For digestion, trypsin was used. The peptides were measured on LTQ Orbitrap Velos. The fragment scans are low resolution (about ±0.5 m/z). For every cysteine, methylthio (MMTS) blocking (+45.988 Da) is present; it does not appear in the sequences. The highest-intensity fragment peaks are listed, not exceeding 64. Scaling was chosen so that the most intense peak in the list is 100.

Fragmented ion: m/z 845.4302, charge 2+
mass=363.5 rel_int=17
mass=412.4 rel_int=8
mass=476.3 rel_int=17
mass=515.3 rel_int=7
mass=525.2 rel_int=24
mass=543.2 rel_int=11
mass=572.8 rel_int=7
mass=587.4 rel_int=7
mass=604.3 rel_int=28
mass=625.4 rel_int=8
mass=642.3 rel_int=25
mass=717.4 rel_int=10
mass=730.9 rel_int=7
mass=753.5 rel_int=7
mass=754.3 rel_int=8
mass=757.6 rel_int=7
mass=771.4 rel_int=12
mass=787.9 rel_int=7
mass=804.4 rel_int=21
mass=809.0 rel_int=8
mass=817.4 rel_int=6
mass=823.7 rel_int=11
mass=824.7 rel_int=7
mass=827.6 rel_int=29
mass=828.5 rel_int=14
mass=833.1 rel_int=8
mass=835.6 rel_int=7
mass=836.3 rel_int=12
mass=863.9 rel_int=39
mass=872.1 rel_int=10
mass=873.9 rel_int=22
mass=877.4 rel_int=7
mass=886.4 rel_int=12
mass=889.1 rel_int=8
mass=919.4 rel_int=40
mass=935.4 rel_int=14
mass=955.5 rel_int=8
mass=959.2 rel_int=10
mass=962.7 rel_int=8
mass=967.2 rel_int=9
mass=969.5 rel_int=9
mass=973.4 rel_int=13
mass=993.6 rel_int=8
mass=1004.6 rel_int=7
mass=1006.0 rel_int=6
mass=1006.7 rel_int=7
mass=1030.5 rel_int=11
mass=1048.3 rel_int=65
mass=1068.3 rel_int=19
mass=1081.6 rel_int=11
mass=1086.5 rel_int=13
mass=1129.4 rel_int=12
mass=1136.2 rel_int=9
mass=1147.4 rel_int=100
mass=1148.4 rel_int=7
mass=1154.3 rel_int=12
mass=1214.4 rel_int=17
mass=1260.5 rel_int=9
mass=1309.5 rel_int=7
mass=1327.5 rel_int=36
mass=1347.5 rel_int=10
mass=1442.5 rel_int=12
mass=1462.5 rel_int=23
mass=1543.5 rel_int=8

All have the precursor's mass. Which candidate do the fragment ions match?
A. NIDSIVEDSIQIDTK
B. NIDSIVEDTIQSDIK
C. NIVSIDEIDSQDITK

Answer: A
Matched b and y ions: 22 for A, 13 for B and 12 for C.

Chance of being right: 0.99
Ions assigned:
- 476.3: y4
- 515.3: a5
- 525.2: b5-H2O
- 543.2: b5
- 587.4: y5-NH3
- 604.3: y5
- 625.4: b6-NH3
- 642.3: b6
- 717.4: y6
- 753.5: b7-H2O
- 754.3: b7-NH3
- 771.4: b7
- 804.4: y7
- 836.3: precursor-H2O 2+
- 886.4: b8
- 919.4: y8
- 955.5: b9-H2O
- 973.4: b9
- 1030.5: y9-H2O
- 1048.3: y9
- 1068.3: b10-H2O
- 1086.5: b10
- 1147.4: y10
- 1148.4: y10 13C
- 1214.4: b11
- 1260.5: y11
- 1309.5: b12-H2O
- 1327.5: b12
- 1347.5: y12
- 1442.5: b13
- 1462.5: y13
- 1543.5: b14